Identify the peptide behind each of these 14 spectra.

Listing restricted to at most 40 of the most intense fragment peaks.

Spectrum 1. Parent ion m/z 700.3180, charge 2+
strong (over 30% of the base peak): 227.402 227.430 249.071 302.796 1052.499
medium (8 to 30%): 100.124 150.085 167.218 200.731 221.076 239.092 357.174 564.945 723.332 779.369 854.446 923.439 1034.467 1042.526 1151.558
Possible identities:
  VC[Methylthio]VETVESGAMTK, probability 0.90
Formula: C56H98N14O21S3 | Calculated mass: 1398.6193 Da | Protein match: Isocitrate dehydrogenase [NADP], mitochondrial (IDH2, P48735) | Position in protein: 401-413 | Neutral mass: 1398.621 Da
Assigned peaks:
| m/z | ion |
|---|---|
| 221.076 | a2 |
| 249.071 | b2 |
| 723.332 | y7 |
| 923.439 | y9 |
| 1034.467 | y10-H2O |
| 1052.499 | y10 |
| 1151.558 | y11 |

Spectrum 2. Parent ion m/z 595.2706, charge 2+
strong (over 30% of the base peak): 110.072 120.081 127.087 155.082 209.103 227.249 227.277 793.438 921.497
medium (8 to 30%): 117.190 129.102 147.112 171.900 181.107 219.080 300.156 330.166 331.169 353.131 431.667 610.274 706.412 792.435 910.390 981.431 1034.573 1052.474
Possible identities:
  HAAC[Methylthio]PVLVGC[Methylthio]K, probability 0.99
Formula: C49H84N14O12S4 | Calculated mass: 1188.5276 Da | Protein match: Prolyl 4-hydroxylase subunit alpha-2 (P4HA2, O15460) | Position in protein: 501-511 | Neutral mass: 1188.527 Da
Assigned peaks:
| m/z | ion |
|---|---|
| 110.072 | imm. H |
| 129.102 | y1-H2O |
| 147.112 | y1 |
| 181.107 | a2 |
| 209.103 | b2 |
| 353.131 | y3 |
| 910.390 | y8 |
| 981.431 | y9 |
| 1052.474 | y10 |

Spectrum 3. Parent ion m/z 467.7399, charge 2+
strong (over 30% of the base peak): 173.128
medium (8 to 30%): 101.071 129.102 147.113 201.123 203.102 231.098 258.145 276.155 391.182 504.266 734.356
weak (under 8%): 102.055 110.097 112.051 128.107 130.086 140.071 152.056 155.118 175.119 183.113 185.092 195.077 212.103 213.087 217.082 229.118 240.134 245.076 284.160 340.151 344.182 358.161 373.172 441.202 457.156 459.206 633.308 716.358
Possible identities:
  TVTEIDEK, probability 0.99
Formula: C39H67N9O17 | Calculated mass: 933.4655 Da | Protein match: Proteasome activator complex subunit 3 (PSME3, P61289) | Position in protein: 205-212 | Neutral mass: 933.465 Da
Assigned peaks:
| m/z | ion |
|---|---|
| 102.055 | imm. E |
| 129.102 | y1-H2O |
| 130.086 | y1-NH3 |
| 147.113 | y1 |
| 173.128 | a2 |
| 183.113 | b2-H2O |
| 201.123 | b2 |
| 203.102 | int. TE-CO |
| 213.087 | int. TE-H2O |
| 217.082 | int. DE-CO |
| 229.118 | int. ID |
| 231.098 | int. TE |
| 245.076 | int. DE |
| 258.145 | y2-H2O |
| 276.155 | y2 |
| 284.160 | b3-H2O |
| 340.151 | int. EID-H2O |
| 344.182 | int. TEI |
| 358.161 | int. EID |
| 373.172 | y3-H2O |
| 391.182 | y3 |
| 459.206 | int. TEID |
| 504.266 | y4 |
| 633.308 | y5 |
| 734.356 | y6 |

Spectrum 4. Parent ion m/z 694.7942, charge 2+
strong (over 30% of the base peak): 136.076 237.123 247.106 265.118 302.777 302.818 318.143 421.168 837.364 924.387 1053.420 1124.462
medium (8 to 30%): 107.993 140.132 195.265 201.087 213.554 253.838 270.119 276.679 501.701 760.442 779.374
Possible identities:
  YTAESSDTLC[Methylthio]PR, probability 0.90
Formula: C56H89N15O22S2 | Calculated mass: 1387.5748 Da | Protein match: Isoleucine--tRNA ligase, mitochondrial (IARS2, Q9NSE4) | Position in protein: 993-1004 | Neutral mass: 1387.574 Da
Assigned peaks:
| m/z | ion |
|---|---|
| 136.076 | imm. Y |
| 201.087 | int. AE |
| 237.123 | a2 |
| 247.106 | b2-H2O |
| 265.118 | b2 |
| 318.143 | b3-H2O |
| 421.168 | y3 |
| 837.364 | y7 |
| 924.387 | y8 |
| 1053.420 | y9 |
| 1124.462 | y10 |

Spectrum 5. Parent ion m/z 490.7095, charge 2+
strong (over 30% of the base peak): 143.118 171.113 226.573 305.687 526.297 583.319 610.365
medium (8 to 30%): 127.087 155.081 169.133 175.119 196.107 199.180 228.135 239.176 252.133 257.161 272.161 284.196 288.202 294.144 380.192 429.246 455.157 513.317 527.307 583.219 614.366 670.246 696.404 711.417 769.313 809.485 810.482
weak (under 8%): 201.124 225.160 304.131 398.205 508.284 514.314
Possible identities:
  NPVSQC[Methylthio]MR, probability 0.90
Formula: C37H65N13O12S3 | Calculated mass: 979.4038 Da | Protein match: TAR DNA-binding protein 43 (TARDBP, Q13148) | Position in protein: 45-52 | Neutral mass: 979.404 Da
Assigned peaks:
| m/z | ion |
|---|---|
| 175.119 | y1 |
| 294.144 | b3-NH3 |
| 380.192 | b4-H2O |
| 398.205 | b4 |
| 455.157 | y3 |
| 583.219 | y4 |
| 670.246 | y5 |
| 769.313 | y6 |

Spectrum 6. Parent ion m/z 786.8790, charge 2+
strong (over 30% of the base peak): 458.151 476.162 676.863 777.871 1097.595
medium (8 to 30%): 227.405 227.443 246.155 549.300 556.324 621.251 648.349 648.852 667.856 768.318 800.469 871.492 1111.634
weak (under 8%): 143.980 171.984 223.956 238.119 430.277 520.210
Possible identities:
  C[Methylthio]AGPTPEAELQALAR, probability 0.99
Formula: C65H109N19O22S2 | Calculated mass: 1571.7436 Da | Protein match: Ribosome biogenesis regulatory protein homolog (RRS1, Q15050) | Position in protein: 52-66 | Neutral mass: 1571.743 Da
Assigned peaks:
| m/z | ion |
|---|---|
| 246.155 | y2 |
| 430.277 | y4 |
| 458.151 | b5-H2O |
| 476.162 | b5 |
| 549.300 | y10(2+) |
| 648.349 | y12(2+) |
| 648.852 | y12(2+) 13C |
| 667.856 | y13-H2O(2+) |
| 676.863 | y13(2+) |
| 777.871 | prec-H2O(2+) |
| 800.469 | y7 |
| 871.492 | y8 |
| 1097.595 | y10 |

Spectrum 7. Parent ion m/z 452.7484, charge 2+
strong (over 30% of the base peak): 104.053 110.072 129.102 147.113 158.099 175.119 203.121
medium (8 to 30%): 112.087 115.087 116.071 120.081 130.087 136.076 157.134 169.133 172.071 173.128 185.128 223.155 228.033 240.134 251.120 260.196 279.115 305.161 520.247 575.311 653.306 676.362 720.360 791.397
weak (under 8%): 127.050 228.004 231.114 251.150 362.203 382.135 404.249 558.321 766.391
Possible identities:
  LASLNSGSR, probability 0.90
Formula: C36H65N13O14 | Calculated mass: 903.4774 Da | Protein match: Kinesin-like protein KIF16B (KIF16B, Q96L93) | Position in protein: 1036-1044 | Neutral mass: 903.482 Da
Assigned peaks:
| m/z | ion |
|---|---|
| 112.087 | imm. R-NH3 |
| 157.134 | a2 |
| 175.119 | y1 |
| 185.128 | b2 |
| 520.247 | y5 |
| 720.360 | y7 |
| 791.397 | y8 |

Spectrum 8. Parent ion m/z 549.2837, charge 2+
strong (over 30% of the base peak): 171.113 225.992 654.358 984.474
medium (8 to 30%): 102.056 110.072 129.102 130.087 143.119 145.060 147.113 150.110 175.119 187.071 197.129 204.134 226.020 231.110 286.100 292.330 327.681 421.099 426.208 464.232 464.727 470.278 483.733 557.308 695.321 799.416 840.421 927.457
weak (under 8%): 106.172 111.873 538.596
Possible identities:
  LGSGEPSHSVK, probability 0.99
Formula: C46H76N14O17 | Calculated mass: 1096.5513 Da | Protein match: Arginyl-tRNA--protein transferase 1 (ATE1, O95260) | Position in protein: 177-187 | Neutral mass: 1096.553 Da
Assigned peaks:
| m/z | ion |
|---|---|
| 102.056 | imm. E |
| 110.072 | imm. H |
| 129.102 | y1-H2O |
| 130.087 | y1-NH3 |
| 143.119 | a2 |
| 145.060 | int. GS |
| 147.113 | y1 |
| 171.113 | b2 |
| 187.071 | int. GE |
| 327.681 | y6(2+) |
| 464.232 | y9(2+) |
| 470.278 | y4 |
| 483.733 | y10-H2O(2+) |
| 557.308 | y5 |
| 654.358 | y6 |
| 840.421 | y8 |
| 927.457 | y9 |
| 984.474 | y10 |

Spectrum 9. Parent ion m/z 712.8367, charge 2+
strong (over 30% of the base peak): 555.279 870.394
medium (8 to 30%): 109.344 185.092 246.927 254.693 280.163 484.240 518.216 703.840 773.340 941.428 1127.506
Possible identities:
  SPLGEAPPGTPPC[Methylthio]R, probability 0.90
Formula: C60H97N17O19S2 | Calculated mass: 1423.6588 Da | Protein match: Zinc finger protein 428 (ZNF428, Q96B54) | Position in protein: 99-112 | Neutral mass: 1423.659 Da
Assigned peaks:
| m/z | ion |
|---|---|
| 185.092 | b2 |
| 280.163 | b3-H2O |
| 484.240 | b5 |
| 518.216 | y4 |
| 555.279 | b6 |
| 703.840 | prec-H2O(2+) |
| 773.340 | y7 |
| 870.394 | y8 |
| 941.428 | y9 |
| 1127.506 | y11 |

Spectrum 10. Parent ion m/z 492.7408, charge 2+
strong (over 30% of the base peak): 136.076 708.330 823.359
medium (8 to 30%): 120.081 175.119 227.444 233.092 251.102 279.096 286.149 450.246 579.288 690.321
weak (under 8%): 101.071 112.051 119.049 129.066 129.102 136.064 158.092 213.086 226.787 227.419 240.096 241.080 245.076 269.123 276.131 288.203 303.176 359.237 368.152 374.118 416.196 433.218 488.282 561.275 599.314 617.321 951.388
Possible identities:
  [Gln->pyro-Glu]-QQQEEALR, probability 0.90
Formula: C40H65N13O16 | Calculated mass: 983.4672 Da | Protein match: GRB10-interacting GYF protein 2 (GIGYF2, Q6Y7W6) | Position in protein: 814-821 | Neutral mass: 983.467 Da
Assigned peaks:
| m/z | ion |
|---|---|
| 101.071 | imm. Q |
| 158.092 | y1-NH3 |
| 175.119 | y1 |
| 240.096 | b2 |
| 288.203 | y2 |
| 359.237 | y3 |
| 368.152 | b3 |
| 488.282 | y4 |
| 599.314 | y5-H2O |
| 617.321 | y5 |

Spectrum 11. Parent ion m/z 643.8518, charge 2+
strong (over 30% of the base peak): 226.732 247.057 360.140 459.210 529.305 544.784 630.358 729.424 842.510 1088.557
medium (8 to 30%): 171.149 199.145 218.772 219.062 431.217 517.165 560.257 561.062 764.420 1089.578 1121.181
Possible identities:
  VVPC[Methylthio]LVTPVTGR, probability 0.90
Formula: C56H99N15O15S2 | Calculated mass: 1285.6886 Da | Protein match: Filamin-B (FLNB, O75369) | Position in protein: 988-999 | Neutral mass: 1285.689 Da
Assigned peaks:
| m/z | ion |
|---|---|
| 171.149 | a2 |
| 199.145 | b2 |
| 219.062 | int. PC[Methylthio]-CO |
| 247.057 | int. PC[Methylthio] |
| 360.140 | int. PC[Methylthio]L |
| 459.210 | int. VPC[Methylthio]L |
| 529.305 | y5 |
| 544.784 | y10(2+) |
| 560.257 | int. PC[Methylthio]LVT |
| 630.358 | y6 |
| 729.424 | y7 |
| 842.510 | y8 |
| 1088.557 | y10 |

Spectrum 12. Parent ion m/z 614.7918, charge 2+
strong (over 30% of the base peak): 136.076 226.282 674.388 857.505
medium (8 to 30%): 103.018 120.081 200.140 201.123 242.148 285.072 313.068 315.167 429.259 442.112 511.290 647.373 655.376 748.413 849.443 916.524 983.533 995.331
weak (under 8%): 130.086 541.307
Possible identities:
  YC[Methylthio]ELPPYLGK, probability 0.90
Formula: C57H85N11O15S2 | Calculated mass: 1227.5668 Da | Protein match: Lysophospholipase D GDPD1 (GDPD1, Q8N9F7) | Position in protein: 106-115 | Neutral mass: 1227.569 Da
Assigned peaks:
| m/z | ion |
|---|---|
| 130.086 | y1-NH3 |
| 136.076 | imm. Y |
| 285.072 | a2 |
| 313.068 | b2 |
| 442.112 | b3 |
| 674.388 | y6 |
| 916.524 | y8 |

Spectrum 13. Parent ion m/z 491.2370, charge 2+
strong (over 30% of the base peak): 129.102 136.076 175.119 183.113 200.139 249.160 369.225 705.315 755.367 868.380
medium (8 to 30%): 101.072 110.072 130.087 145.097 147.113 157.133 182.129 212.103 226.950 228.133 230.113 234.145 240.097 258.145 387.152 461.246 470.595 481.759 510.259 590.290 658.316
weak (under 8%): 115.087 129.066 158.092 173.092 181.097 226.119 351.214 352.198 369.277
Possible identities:
  IYDETQGR, probability 0.99
Formula: C41H64N12O16 | Calculated mass: 980.4563 Da | Protein match: Structural maintenance of chromosomes flexible hinge domain-containing protein 1 (SMCHD1, A6NHR9) | Position in protein: 1763-1770 | Neutral mass: 980.459 Da
Assigned peaks:
| m/z | ion |
|---|---|
| 101.072 | imm. Q |
| 136.076 | imm. Y |
| 158.092 | y1-NH3 |
| 175.119 | y1 |
| 249.160 | a2 |
| 461.246 | y4 |
| 590.290 | y5 |
| 705.315 | y6 |
| 868.380 | y7 |

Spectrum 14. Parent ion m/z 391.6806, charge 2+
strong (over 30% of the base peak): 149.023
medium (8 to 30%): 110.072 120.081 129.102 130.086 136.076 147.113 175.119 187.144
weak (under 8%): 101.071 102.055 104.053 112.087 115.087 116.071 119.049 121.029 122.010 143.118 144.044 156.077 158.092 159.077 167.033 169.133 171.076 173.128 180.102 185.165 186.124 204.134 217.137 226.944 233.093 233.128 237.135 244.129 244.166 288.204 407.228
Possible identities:
  TLAGSC[Methylthio]GK, probability 0.90
Formula: C30H55N9O11S2 | Calculated mass: 781.3462 Da | Protein match: Chromatin assembly factor 1 subunit A (CHAF1A, Q13111) | Position in protein: 460-467 | Neutral mass: 781.347 Da
Assigned peaks:
| m/z | ion |
|---|---|
| 129.102 | y1-H2O |
| 130.086 | y1-NH3 |
| 147.113 | y1 |
| 186.124 | y2-H2O |
| 187.144 | a2 |
| 204.134 | y2 |

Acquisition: This one is from Homo sapiens. The study introduces a peroxisome-targeted 3XHA epitope tag (PEROXO-Tag) and an anti-HA immunoprecipitation workflow for rapid isolation of peroxisomes from HEK293T cells, characterised by proteomics. Sample conditions: strain: HEK293T; material: whole-cell lysate; extract: none (whole-cell digest); pool: Control-PEROXO and HA-PEROXO cells combined, high pH fractionated. The digesting enzyme was trypsin. Recorded on Q Exactive HF-X.